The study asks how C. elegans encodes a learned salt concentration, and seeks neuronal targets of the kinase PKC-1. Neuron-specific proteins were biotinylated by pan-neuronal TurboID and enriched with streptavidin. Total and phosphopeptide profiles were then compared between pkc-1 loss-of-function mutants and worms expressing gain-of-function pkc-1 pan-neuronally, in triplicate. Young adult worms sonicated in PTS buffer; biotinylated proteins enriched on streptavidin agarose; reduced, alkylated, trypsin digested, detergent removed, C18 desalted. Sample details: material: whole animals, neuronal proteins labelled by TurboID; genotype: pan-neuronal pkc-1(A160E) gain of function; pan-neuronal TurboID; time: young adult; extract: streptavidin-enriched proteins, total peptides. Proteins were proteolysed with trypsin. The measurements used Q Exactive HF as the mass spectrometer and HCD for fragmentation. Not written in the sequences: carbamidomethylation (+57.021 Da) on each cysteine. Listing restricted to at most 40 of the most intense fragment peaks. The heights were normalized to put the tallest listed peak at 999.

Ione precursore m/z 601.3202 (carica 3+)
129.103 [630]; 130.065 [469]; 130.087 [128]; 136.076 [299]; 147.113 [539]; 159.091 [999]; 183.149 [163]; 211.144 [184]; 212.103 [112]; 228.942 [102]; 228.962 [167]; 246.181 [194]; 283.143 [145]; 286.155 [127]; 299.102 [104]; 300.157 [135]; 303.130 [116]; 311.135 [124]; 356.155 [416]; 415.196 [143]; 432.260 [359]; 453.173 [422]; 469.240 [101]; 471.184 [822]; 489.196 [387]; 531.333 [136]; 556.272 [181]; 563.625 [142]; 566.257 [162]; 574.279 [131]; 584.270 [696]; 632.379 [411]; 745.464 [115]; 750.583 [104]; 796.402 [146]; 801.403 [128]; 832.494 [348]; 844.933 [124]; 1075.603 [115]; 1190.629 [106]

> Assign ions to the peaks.
y1 147.113
y2 246.181
y3 432.260
y4 531.333
y5 632.379
y6 745.464
y7 832.494
y9 1075.603
y10 1190.629
y14^2 796.402
y15^2 844.933
y15^3 563.625
b2 211.144
y1-H2O 129.103
y1-NH3 130.087
a2 183.149
imm(W) 159.091

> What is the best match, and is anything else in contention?
1. LPTGDKN[Deamidated]GWSLTVWVK (confidence 0.95)